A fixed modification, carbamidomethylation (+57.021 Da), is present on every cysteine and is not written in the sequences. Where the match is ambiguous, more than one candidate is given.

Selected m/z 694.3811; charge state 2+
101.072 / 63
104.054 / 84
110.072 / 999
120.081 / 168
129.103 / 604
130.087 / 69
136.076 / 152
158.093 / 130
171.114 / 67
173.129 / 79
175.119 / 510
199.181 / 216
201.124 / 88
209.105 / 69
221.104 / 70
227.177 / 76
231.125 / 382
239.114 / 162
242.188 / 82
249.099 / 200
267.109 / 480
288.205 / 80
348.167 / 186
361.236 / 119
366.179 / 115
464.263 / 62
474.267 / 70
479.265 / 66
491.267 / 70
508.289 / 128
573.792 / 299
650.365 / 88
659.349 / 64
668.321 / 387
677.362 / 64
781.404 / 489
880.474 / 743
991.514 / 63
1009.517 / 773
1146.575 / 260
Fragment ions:
y1: 175.119
y2: 288.205
y5: 668.321
y6: 781.404
y7: 880.474
y8: 1009.517
y9: 1146.575
y9++: 573.792
b2: 242.188
b4: 508.289
y1-NH3: 158.093
y8-H2O: 991.514
b3-H2O: 361.236
b4-NH3: 491.267
internal LG: 171.114
internal HE-CO: 239.114
internal HE-H2O: 249.099
internal HE: 267.109
internal HEV-H2O: 348.167
internal HEV: 366.179
internal HEVL: 479.265
immonium H: 110.072
immonium Y: 136.076
Candidates:
- LKHEVLGCYLR	99%
Molecular formula: C62H102N18O16S
Share of listed intensity explained: 74%
Bond coverage: 7 of 10
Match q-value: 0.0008
Neutral mass: 1386.748 Da
Residues whose order the peaks leave open: L1-K2, G7-Y9

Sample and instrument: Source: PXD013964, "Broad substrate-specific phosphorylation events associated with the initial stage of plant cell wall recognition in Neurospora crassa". The sample was sourced from Neurospora crassa. Sample conditions: strain: FGSC 2489; genotype: wild type; medium: Vogel's salts, pre-grown on 2% sucrose; treatment: cellobiose; dose: 0.5%; time: 2 minute. Protein cleavage by trypsin. Note that the instrument was Q Exactive.